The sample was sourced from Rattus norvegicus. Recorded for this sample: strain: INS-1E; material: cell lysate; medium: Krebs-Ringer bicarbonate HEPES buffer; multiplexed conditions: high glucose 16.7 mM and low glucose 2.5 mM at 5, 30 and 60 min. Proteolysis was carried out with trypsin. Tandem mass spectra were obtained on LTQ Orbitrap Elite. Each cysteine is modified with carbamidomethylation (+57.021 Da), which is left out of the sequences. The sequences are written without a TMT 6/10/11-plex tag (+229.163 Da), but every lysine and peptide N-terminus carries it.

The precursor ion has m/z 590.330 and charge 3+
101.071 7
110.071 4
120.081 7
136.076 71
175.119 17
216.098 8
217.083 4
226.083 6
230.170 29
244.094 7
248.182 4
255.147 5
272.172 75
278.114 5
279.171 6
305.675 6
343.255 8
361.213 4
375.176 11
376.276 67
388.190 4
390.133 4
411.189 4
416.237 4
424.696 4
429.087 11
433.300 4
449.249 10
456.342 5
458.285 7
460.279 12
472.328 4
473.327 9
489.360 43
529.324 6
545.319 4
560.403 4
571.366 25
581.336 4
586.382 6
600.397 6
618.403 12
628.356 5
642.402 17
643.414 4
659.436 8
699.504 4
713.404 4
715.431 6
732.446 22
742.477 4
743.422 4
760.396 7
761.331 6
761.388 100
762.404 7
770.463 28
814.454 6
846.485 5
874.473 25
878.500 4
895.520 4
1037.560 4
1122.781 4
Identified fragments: {"376.28": "y(1)", "489.36": "y(2)", "618.40": "y(3)", "732.45": "y(4)", "343.26": "b(1)", "458.29": "b(2)", "545.32": "b(3)", "761.39": "b(5)", "874.47": "b(6)", "600.40": "y(3)-H2O", "628.36": "b(4)-H2O", "216.10": "NE-CO internal", "217.08": "TD internal", "226.08": "NE-H2O internal", "244.09": "NE internal", "278.11": "YN internal", "136.08": "imm(Y)", "230.17": "tag ion"}
Ranked matches:
  LDSTDIYNELK [high, 99%]
Mods: only the fixed ones | Intensity explained: 52% | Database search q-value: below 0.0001 | Neutral mass: 1767.968 Da